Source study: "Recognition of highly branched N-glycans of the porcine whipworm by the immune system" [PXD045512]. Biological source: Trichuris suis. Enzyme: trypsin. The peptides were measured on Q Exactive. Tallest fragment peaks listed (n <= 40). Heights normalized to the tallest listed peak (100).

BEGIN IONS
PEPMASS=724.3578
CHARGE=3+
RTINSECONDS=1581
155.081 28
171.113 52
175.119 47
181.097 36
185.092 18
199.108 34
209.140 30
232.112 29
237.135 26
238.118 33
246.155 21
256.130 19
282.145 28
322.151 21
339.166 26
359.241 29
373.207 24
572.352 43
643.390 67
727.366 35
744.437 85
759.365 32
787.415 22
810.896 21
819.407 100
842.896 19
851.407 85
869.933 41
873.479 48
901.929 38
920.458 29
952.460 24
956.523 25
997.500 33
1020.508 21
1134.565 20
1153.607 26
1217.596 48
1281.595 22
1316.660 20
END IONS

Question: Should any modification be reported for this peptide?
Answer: Yes, as follows: oxidation on M11 and oxidation on M12.

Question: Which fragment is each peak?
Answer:
m/z 175.119: y1 +R
m/z 246.155: y2 +A
m/z 359.241: y3 +L
m/z 572.352: y5 +NV
m/z 643.390: y6 +A
m/z 744.437: y7 +T
m/z 873.479: y8 +E
m/z 1020.508: y9 +M(ox)
m/z 1281.595: y11 +NM(ox)
m/z 759.365: y13^2 +HV
m/z 851.407: y15^2 +PS
m/z 901.929: y16^2 +T
m/z 952.460: y17^2 +T
m/z 171.113: b2 +IG
m/z 956.523: y9-CH4SO
m/z 1217.596: y11-CH4SO
m/z 1316.660: y12-CH4SO
m/z 727.366: y13-CH4SO^2
m/z 819.407: y15-CH4SO^2
m/z 842.896: y15-NH3^2
m/z 869.933: y16-CH4SO^2
m/z 920.458: y17-CH4SO^2
m/z 155.081: internal GP
m/z 181.097: internal PT-H2O
m/z 185.092: internal PS
m/z 199.108: internal PT
m/z 209.140: internal HV-CO
m/z 237.135: internal HV
m/z 238.118: internal GPT-H2O
m/z 256.130: internal GPT
m/z 322.151: internal PSH

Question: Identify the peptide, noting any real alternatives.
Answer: IGPTTPSHVNM(ox)M(ox)ETANVLAR 99%

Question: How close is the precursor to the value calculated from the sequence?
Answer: The error is +0.2 ppm relative to the theoretical m/z of 724.3576.